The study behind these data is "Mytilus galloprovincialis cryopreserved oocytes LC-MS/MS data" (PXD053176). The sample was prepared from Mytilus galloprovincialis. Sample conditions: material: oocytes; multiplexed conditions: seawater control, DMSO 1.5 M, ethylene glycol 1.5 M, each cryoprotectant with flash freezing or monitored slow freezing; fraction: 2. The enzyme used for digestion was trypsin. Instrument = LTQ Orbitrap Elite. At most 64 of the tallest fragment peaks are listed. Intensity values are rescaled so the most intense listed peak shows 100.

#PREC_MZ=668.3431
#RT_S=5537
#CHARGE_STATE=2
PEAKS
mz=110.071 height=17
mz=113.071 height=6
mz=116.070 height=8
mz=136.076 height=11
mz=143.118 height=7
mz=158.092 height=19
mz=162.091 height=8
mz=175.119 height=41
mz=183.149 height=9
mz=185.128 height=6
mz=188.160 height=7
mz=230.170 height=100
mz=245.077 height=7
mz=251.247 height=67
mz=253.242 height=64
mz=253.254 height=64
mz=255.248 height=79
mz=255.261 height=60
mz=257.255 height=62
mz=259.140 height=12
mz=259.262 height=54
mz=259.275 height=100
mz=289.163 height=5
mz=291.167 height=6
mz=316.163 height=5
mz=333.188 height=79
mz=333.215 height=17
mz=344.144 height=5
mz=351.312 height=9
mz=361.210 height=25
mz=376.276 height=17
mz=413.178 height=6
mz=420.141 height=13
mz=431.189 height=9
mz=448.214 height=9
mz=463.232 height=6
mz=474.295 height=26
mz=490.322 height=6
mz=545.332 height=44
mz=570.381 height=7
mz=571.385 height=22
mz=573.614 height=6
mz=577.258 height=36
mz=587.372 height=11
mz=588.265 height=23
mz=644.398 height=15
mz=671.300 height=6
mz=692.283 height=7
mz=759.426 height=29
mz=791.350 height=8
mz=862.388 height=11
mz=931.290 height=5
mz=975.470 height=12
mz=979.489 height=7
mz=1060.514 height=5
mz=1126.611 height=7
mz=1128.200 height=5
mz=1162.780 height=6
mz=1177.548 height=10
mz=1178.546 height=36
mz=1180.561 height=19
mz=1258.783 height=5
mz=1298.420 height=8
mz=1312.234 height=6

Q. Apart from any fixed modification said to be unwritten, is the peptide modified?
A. Yes. Modification(s): a TMT 6/10/11-plex tag on the N-terminus.

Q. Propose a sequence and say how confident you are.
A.
* (+229.16)-MLAVDEDGTR 0.99

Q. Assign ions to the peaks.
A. y1 175.119; y3 333.188; y4 448.214; y5 577.258; y6 692.283; y7 791.350; y8 862.388; y9 975.470; b1 361.210; b2 474.295; b3 545.332; b4 644.398; b5 759.426; b8 1060.514; y1-NH3 158.092; y2-NH3 259.140; y3-NH3 316.163; y4-NH3 431.189; a1 333.215; int VDE 344.144; cleaved tag 230.170

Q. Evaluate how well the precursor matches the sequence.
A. Calc. m/z 668.3424, error +1.0 ppm.

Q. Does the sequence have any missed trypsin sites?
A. No.

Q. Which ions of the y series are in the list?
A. y1, y3, y4, y5, y6, y7, y8 and y9.